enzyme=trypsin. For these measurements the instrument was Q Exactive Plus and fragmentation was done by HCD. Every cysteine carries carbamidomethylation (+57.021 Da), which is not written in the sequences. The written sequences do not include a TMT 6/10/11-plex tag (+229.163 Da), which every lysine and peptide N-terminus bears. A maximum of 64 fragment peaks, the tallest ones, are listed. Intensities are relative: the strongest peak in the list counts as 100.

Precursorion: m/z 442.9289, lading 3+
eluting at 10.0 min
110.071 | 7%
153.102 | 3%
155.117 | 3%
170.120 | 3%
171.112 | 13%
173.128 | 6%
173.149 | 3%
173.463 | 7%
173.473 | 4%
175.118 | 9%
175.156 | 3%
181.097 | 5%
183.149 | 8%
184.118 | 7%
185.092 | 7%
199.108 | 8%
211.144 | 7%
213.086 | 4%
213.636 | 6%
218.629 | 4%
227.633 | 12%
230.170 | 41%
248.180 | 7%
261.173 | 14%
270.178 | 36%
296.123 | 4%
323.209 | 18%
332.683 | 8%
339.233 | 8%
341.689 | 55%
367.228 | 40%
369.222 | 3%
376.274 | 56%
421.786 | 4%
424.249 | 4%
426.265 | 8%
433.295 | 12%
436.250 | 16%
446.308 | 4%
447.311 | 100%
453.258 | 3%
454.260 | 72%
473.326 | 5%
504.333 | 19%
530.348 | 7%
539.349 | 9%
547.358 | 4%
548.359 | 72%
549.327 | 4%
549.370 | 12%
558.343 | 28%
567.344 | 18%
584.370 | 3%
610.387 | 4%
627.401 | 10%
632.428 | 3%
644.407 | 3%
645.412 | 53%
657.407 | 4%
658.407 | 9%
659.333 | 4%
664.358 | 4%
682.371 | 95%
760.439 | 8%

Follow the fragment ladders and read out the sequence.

The precursor at m/z 442.9289, charge 3+, has a neutral mass of 1325.765 Da.

y series (read from the C-terminus; start 19.018, water plus a proton):
y1 376.274: +357.256 = K(+229.16)
y2 447.311: +71.037 = A
y3 548.359: +101.048 = T
y4 645.412: +97.053 = P
y5 760.439: +115.027 = D
Difference between MH+ and the last y ion: 566.33 = an unassigned stretch

b fragments, read from the N-terminus, starting with one proton (1.007):
b1 367.228: +366.221 = H with the terminal +229.16
b2 454.260: +87.032 = S
b3 567.344: +113.084 = L/I
b4 682.371: +115.027 = D

Matched to HSIDPTAK, 1325.771 Da calc. The masses do not tell L from I, so that choice is not read from the ladders.

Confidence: almost certain, 99%
Fragment matches: 447.31 [y2], 682.37 [b4], 454.26 [b2], 548.36 [y3], 376.27 [y1], 341.69 [b4^2], 645.41 [y4], 230.17 [intact tag], 367.23 [b1], 567.34 [b3], 323.21 [y4^2], 436.25 [b2-H2O], 171.11 [int PT-CO], 227.63 [b2^2], 627.40 [y4-H2O], 539.35 [a3], 760.44 [y5], 339.23 [a1], 426.27 [a2], 332.68 [b4-H2O^2], 199.11 [int PT], 110.07 [H immonium], 185.09 [int DP-CO], 184.12 [b1^2], 530.35 [y3-H2O], 181.10 [int PT-H2O], 218.63 [b2-H2O^2], 213.09 [int DP], 549.33 [b3-H2O], 664.36 [b4-H2O]